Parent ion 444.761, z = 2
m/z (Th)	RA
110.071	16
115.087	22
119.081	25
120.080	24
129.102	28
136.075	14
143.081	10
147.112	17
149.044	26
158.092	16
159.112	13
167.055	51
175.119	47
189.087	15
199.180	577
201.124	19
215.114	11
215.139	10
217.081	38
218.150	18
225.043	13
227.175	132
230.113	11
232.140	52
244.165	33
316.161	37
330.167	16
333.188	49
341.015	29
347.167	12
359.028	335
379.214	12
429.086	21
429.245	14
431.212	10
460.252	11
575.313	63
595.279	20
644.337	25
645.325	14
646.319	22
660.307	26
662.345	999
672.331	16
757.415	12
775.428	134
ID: IISEITGR (0.99)
Modifications: none
Formula: C38H69N11O13
Monoisotopic mass: 887.5076 Da
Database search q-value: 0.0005
Source protein: ATP-dependent Clp protease proteolytic subunit (AXG93_154s1140, A0A176VID4)
Residues: 241-248
Species: Marchantia polymorpha
Measured neutral mass: 887.507 Da
Order not fixed by the main ion series: E4-I5
Fragment matches: y1 +R at 175.119; y2 +G at 232.140; y3 +T at 333.188; y5 +EI at 575.313; y6 +S at 662.345; y7 +I at 775.428; b2 +II at 227.175; y1-NH3 at 158.092; y2-NH3 at 215.114; y3-NH3 at 316.161; y4-NH3 at 429.245; y6-H2O at 644.337; y6-NH3 at 645.325; y7-H2O at 757.415; y7-H2O++ at 379.214; a2 at 199.180; internal SE-CO at 189.087; internal IS at 201.124; internal IT at 215.139; internal SE at 217.081; internal ISE at 330.167; internal SEIT at 431.212

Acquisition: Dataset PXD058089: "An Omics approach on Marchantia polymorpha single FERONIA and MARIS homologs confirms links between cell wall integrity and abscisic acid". This one is from Marchantia polymorpha. Sample details: run type: fraction series; material: thallus with rhizoids; pooled conditions: Tak-1, Tak-2, Mpfer-1, Mpmri-1; extract: strong cation exchange fractionation; fraction: SCX fraction 8. Cleavage enzyme: trypsin. Tandem mass spectra were obtained on Q Exactive Plus by means of HCD fragmentation.